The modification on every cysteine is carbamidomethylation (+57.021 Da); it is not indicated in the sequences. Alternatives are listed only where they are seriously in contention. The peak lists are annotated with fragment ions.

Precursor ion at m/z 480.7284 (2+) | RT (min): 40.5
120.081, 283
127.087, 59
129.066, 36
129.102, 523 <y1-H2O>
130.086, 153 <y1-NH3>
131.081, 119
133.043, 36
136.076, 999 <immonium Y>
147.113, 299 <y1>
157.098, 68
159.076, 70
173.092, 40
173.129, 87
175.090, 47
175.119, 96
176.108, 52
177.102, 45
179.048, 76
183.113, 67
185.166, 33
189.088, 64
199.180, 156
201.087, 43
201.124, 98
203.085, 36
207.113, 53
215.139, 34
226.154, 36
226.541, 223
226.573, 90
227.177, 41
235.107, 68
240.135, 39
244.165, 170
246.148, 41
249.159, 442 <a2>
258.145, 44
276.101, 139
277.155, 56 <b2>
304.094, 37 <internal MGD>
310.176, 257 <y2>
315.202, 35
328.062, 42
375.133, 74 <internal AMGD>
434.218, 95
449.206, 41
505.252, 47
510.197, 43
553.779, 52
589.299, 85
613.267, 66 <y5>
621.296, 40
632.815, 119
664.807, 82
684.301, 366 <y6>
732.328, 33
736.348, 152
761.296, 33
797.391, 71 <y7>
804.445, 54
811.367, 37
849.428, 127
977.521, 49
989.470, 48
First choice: YIAMGDYK
Certainty: 98%
Modifications: none | Theoretical neutral mass: 959.4423 Da | Error: -0.0 ppm | Intensity explained: 47% | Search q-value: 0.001 | From protein: Ketoacyl-ACP synthase III (CBS1_09885, A0ABX5QTX3) | Position in protein: 129-136 | Protein's organism: Fervidobacterium changbaicum | Stretches of unproven order: M4-D6

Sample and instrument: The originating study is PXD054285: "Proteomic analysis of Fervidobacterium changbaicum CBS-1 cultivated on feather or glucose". In terms of species, the sample is from Fervidobacterium changbaicum. Conditions of this sample: strain: CBS-1; genome: CP026721. For digestion, trypsin was used. The peptides were measured on Orbitrap Exploris 480.